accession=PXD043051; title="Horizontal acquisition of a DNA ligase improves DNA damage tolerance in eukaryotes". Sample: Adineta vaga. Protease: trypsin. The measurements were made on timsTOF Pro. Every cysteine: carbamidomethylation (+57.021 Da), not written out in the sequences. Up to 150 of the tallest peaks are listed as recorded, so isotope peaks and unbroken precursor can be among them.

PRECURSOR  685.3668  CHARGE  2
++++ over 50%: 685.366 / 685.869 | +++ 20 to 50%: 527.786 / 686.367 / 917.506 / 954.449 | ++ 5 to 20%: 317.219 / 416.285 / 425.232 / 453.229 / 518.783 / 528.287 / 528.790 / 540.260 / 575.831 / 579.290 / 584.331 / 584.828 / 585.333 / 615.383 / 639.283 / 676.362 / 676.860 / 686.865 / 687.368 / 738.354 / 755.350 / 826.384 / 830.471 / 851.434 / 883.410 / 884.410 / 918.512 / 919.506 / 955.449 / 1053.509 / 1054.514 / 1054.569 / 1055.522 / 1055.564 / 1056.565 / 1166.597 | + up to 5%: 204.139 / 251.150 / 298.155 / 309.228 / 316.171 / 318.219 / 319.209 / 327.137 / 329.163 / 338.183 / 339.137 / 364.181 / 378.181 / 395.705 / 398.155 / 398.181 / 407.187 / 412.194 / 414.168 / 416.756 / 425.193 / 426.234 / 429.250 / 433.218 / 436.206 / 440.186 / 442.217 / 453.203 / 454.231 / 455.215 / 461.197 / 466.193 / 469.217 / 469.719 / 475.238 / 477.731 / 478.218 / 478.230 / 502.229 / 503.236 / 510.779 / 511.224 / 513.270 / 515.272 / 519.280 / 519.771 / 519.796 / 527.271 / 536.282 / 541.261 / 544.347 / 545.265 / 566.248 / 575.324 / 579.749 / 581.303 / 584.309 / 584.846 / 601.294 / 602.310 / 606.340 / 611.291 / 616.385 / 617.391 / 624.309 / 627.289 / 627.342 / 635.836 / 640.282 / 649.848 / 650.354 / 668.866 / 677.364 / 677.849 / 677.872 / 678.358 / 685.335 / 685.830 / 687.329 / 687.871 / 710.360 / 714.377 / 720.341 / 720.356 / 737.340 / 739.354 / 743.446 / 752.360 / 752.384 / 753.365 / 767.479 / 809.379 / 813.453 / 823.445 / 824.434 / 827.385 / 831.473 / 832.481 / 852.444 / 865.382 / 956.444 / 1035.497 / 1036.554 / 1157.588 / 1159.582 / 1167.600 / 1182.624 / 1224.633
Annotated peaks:
ion	m/z
int. IH	251.150
b3-H2O	298.155
b3	316.171
y3	317.219
int. IHS	338.183
b7++	378.181
y4	416.285
a4	425.232
a4 13C	426.234
b9++	442.217
b4	453.229
b4 13C	454.231
b10-NH3++	469.217
b10-NH3++ 13C	469.719
b10++	477.731
y11-H2O++	518.783
y11-H2O++ 13C	519.280
b11++	527.271
y11++	527.786
y11++ 13C	528.287
y11++ 13C2	528.790
b5	540.260
b5 13C	541.261
y6	544.347
y12-H2O++	575.324
y12++	584.331
y12++ 13C	584.828
y12++ 13C2	585.333
y7	615.383
y7 13C	616.385
b6	627.289
y13++	649.848
y13++ 13C	650.354
precursor-H2O++	676.362
precursor-H2O++ 13C	676.860
precursor-H2O++ 13C2	677.364
precursor++	685.366
precursor++ 13C	685.869
precursor++ 13C2	686.367
precursor++ 13C3	686.865
b7-H2O	737.340
y8	743.446
b7	755.350
y9-NH3	813.453
b8	826.384
b8 13C	827.385
y9	830.471
y9 13C	831.473
y9 13C2	832.481
b9-H2O	865.382
b9	883.410
b9 13C	884.410
y10	917.506
y10 13C	918.512
b10	954.449
b10 13C	955.449
b10 13C2	956.444
b11-H2O	1035.497
y11-H2O	1036.554
b11	1053.509
b11 13C	1054.514
y11	1054.569
b11 13C2	1055.522
y11 13C	1055.564
y11 13C2	1056.565
b12	1166.597
b12 13C	1167.600
Suggested sequence: AMIHSSQAGAVIGK
Posterior probability: 99%
PTMs: none | Chemical formula: C58H100N18O18S | Mass error: +0.5 ppm | Explained intensity: 77% | Bonds covered: 12 of 13 | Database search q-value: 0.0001 | Precursor neutral mass: 1368.719 Da | Stretches of unproven order: G13-K14